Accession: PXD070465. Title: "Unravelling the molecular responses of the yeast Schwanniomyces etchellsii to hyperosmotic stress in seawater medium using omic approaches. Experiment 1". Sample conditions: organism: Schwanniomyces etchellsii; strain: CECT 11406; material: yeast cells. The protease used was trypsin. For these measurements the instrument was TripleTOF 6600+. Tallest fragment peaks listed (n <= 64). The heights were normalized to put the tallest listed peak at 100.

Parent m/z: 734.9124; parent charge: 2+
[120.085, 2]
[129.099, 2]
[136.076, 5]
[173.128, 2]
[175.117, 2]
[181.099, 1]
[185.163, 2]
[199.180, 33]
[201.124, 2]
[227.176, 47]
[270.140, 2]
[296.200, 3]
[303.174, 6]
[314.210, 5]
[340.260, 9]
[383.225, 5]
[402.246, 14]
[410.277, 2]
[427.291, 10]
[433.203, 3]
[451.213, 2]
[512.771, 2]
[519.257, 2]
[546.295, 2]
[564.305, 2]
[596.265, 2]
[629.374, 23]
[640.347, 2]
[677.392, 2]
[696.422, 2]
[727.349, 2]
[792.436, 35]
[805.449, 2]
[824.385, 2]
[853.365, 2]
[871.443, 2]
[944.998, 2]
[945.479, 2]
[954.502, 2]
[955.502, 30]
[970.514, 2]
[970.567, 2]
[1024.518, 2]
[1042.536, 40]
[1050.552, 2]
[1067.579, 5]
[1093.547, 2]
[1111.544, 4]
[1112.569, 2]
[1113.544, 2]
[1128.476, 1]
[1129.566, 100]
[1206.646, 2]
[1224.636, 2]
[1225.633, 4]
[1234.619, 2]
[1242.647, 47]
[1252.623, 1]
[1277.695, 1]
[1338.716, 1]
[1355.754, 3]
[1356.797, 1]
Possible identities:
* LLISSYYNIVQR: 0.99
Formula: C68H109N17O19; Theoretical neutral mass: 1467.8086 Da; Precursor error: +1.1 ppm; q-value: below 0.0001
Peaks accounted for:
- imm(Y), 136.076
- internal IS-CO, 173.128
- y1, 175.117
- a2, 199.180
- internal IS, 201.124
- b2, 227.176
- internal LIS-H2O, 296.200
- y2, 303.174
- internal LIS, 314.210
- b3, 340.260
- y3, 402.246
- b4, 427.291
- y8-H2O²⁺, 512.771
- y5, 629.374
- b6, 677.392
- y6, 792.436
- b8, 954.502
- y7, 955.502
- y8-H2O, 1024.518
- y8, 1042.536
- b9-NH3, 1050.552
- b9, 1067.579
- y9-H2O, 1111.544
- y9, 1129.566
- y10-H2O, 1224.636
- y10-NH3, 1225.633
- y10, 1242.647
- y11-NH3, 1338.716